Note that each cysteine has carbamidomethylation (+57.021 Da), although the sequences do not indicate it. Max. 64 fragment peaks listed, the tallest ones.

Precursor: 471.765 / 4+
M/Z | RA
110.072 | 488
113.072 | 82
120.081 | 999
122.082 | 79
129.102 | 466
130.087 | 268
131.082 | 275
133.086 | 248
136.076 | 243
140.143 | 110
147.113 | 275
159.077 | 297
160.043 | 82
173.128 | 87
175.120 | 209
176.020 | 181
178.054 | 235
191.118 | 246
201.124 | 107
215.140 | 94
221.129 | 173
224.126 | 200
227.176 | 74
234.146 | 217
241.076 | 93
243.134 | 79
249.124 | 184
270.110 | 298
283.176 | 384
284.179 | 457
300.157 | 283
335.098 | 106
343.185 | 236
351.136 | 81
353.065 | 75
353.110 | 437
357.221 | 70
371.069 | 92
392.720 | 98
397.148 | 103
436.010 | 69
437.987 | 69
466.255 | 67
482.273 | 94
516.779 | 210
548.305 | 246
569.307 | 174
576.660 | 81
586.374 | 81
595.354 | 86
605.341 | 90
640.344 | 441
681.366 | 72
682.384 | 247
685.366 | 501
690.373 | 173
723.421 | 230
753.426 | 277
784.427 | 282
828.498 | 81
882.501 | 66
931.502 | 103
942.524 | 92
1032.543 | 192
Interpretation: ASIRPDIVTFVHSNISK
How sure: 0.99
Modified residues: none
Backbone bonds with an ion: 10 of 16
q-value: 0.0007
Residues the ladder does not order: A1-S2, I3-D6, S13-I15
Interpreted peaks:
* 110.072 = imm. H
* 120.081 = imm. F
* 129.102 = y1-H2O
* 130.087 = y1-NH3
* 131.082 = a2
* 147.113 = y1
* 159.077 = b2
* 173.128 = internal SI-CO
* 201.124 = internal SI
* 221.129 = internal TF-CO
* 234.146 = y2
* 249.124 = internal TF
* 343.185 = y6(2+)
* 392.720 = y7(2+)
* 466.255 = y8(2+)
* 482.273 = internal IRPD
* 516.779 = y9(2+)
* 548.305 = y5
* 640.344 = b6
* 685.366 = y6
* 753.426 = b7
* 784.427 = y7
* 931.502 = y8
* 942.524 = precursor(2+)
* 1032.543 = y9

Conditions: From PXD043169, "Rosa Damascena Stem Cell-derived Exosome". Organism: Rosa x damascena. Digestion enzyme: trypsin. Spectra were acquired on Q Exactive.